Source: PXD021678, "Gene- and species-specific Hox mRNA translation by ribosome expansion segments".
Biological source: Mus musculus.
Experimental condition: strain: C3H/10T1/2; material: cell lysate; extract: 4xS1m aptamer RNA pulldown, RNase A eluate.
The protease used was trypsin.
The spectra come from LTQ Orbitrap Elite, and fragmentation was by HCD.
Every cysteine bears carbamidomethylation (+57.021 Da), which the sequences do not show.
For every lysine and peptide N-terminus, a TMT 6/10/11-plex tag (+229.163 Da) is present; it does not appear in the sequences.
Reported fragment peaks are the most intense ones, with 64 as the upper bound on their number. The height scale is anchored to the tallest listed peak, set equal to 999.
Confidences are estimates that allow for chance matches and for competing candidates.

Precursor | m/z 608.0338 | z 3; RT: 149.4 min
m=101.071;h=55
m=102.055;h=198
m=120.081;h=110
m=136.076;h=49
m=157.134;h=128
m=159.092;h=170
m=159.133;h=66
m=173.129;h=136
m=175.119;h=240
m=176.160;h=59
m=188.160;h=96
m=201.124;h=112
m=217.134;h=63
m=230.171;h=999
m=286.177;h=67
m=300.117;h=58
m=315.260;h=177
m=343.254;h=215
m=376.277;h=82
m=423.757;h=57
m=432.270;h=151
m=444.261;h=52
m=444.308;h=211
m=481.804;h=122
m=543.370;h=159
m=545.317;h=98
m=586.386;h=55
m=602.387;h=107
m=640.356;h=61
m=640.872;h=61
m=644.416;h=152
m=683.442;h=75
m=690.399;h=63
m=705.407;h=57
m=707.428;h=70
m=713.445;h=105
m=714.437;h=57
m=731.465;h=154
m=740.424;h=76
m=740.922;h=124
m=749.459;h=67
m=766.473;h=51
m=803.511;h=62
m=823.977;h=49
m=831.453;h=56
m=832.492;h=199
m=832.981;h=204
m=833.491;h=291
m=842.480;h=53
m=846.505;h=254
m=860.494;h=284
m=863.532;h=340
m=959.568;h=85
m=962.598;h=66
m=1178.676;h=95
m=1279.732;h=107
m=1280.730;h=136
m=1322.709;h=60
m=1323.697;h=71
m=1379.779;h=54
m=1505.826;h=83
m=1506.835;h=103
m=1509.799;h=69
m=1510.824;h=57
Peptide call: ITVTSEVPFSKR
Match confidence: almost certain, 99%
Mods: only the fixed ones; Elemental formula: C77[13C]8H142N18[15N]2O23; Theoretical neutral mass: 1821.0766 Da; Mass error: +1.6 ppm; Share of listed intensity explained: 62%; Bonds covered: 8 of 11; Measured neutral mass: 1821.080 Da; Residues the ladder does not order: S5-E6, F9-K11
Fragment assignments:
| m/z | ion |
|---|---|
| 230.17 | cleaved tag |
| 863.53 | y5 |
| 860.49 | b6 |
| 846.51 | y5-NH3 |
| 175.12 | y1 |
| 343.25 | b1 |
| 444.31 | b2 |
| 102.06 | immonium E |
| 315.26 | a1 |
| 543.37 | b3 |
| 644.42 | b4 |
| 432.27 | y5^2 |
| 173.13 | int TV-CO |
| 1280.73 | y9 M+1 |
| 740.92 | y11^2 M+1 |
| 481.80 | y6^2 |
| 201.12 | int TV |
| 120.08 | immonium F |
| 602.39 | y3-NH3 |
| 1279.73 | y9 |
| 713.45 | b5-H2O |
| 1178.68 | y8 |
| 959.57 | b7 |
| 740.42 | y11^2 |
| 749.46 | y4-NH3 |
| 962.60 | y6 |
| 423.76 | y5-NH3^2 |
| 842.48 | b6-H2O |
| 766.47 | y4 |